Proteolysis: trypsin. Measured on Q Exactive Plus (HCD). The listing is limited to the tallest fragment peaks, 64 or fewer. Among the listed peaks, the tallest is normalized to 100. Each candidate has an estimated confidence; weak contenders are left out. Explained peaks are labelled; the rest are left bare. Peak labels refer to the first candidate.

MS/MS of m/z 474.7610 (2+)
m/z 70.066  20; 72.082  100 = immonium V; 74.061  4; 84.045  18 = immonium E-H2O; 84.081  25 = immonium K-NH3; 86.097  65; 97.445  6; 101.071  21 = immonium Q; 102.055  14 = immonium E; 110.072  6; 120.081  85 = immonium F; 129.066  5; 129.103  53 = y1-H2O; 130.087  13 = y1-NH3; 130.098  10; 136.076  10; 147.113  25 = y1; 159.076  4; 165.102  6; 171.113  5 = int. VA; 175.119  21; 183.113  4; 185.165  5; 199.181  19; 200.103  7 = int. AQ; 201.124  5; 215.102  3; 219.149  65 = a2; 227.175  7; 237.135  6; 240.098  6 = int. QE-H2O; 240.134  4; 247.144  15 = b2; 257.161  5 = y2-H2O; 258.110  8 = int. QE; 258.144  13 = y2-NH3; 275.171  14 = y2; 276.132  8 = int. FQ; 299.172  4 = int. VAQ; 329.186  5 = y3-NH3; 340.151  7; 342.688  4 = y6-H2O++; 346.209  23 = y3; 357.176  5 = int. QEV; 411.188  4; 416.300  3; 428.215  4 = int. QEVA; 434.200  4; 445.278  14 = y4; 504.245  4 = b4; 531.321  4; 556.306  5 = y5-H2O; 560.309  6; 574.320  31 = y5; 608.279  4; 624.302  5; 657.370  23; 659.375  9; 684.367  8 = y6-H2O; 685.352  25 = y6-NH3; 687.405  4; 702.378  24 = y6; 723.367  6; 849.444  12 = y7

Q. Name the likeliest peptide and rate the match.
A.
1. VFQEVAQK: secure, 99%

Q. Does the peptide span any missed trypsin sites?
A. Missed cleavages: none.

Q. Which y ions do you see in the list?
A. y1, y2, y3, y4, y5, y6 and y7.

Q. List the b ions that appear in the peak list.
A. b2 and b4.